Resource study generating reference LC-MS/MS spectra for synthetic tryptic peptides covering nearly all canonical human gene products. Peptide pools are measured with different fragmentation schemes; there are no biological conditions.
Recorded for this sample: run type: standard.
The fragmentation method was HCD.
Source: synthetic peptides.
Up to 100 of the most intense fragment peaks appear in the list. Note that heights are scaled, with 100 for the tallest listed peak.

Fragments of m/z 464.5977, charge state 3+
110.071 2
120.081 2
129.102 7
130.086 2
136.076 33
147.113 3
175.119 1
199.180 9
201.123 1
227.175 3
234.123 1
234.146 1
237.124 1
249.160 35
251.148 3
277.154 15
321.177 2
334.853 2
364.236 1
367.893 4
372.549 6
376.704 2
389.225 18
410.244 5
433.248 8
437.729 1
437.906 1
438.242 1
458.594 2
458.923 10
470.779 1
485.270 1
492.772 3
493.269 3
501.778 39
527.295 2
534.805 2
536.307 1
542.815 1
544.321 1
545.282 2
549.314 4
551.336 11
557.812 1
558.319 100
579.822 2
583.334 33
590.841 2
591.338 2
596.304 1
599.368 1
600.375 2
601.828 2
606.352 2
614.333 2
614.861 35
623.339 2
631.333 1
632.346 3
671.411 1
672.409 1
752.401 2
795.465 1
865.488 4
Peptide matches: {"YLIHLRFQSSK": "99%"}
Modifications: none
Formula: C65H102N18O16
Error: -0.6 ppm
Bond coverage: 9 of 10
Precursor neutral mass: 1390.771 Da
Assigned peaks: immonium H = 110.071, immonium F = 120.081, y1-H2O = 129.102, y1-NH3 = 130.086, immonium Y = 136.076, y1 = 147.113, internal LI-CO = 199.180, internal LI = 227.175, y2 = 234.146, a2 = 249.160, internal IH = 251.148, b2 = 277.154, y3 = 321.177, y8+++ = 334.853, internal LIH = 364.236, y9+++ = 372.549, y6++ = 376.704, y10+++ = 410.244, y7++ = 433.248, precursor-H2O+++ = 458.594, precursor-NH3+++ = 458.923, y8-H2O++ = 492.772, y8-NH3++ = 493.269, y8++ = 501.778, b4 = 527.295, b8++ = 536.307, y9-H2O++ = 549.314, y9++ = 558.319, b9++ = 579.822, y5 = 596.304, y10-NH3++ = 606.352, b10-H2O++ = 614.333, y10++ = 614.861, b10++ = 623.339, y6 = 752.401, y7 = 865.488